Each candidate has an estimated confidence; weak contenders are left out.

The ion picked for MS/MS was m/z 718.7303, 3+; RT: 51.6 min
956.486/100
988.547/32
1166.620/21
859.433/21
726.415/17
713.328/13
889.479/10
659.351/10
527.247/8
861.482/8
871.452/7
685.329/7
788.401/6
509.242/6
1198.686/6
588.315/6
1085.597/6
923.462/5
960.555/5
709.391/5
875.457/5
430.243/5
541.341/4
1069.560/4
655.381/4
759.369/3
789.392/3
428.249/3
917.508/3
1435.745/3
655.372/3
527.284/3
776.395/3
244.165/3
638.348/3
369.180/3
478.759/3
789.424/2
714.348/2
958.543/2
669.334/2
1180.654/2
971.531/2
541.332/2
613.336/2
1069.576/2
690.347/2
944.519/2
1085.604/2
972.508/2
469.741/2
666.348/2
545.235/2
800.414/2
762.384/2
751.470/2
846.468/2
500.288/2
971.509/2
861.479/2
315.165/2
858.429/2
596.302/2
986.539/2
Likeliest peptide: AKDLINAYVPIPAEASAWPK
Probability: 99%
Elemental formula: C101H156N24O28; Theoretical neutral mass: 2153.1521 Da; Precursor error: +7.9 ppm; Cleavages seen: 15 of 19; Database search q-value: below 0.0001; From protein: SusD/RagB family nutrient-binding outer membrane lipoprotein (D1632_16905, A0A3M7L8W0); Species: Chryseobacterium nematophagum; Observed mass: 2153.169 Da; Residues whose order the peaks leave open: A1-D3, S16-A17, P19-K20
Labelled peaks: y2 244.165 | y3 430.243 | y5 588.315 | y6 659.351 | y7 788.401 | y8 859.433 | y9 956.486 | y10 1069.560 | y11 1166.620 | b3 315.165 | b4 428.249 | b5 541.332 | b6 655.381 | b7 726.415 | b8 889.479 | b9 988.547 | b10 1085.597 | b11 1198.686 | y9-18^2 469.741 | b6-17 638.348 | b7-17 709.391 | b8-18 871.452 | b9-17 971.509 | b11-18 1180.654 | a8 861.482 | a9 960.555 | internal PAEASA 527.247 | b9-17 iso1 972.508

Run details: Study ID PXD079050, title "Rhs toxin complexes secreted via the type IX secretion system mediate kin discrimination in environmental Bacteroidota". The sample comes from Chryseobacterium nematophagum. Recorded for this sample: material: culture supernatant (secreted proteins); time: overnight culture; extract: TCA precipitation. Cleaved with trypsin. The spectra were recorded on timsTOF HT.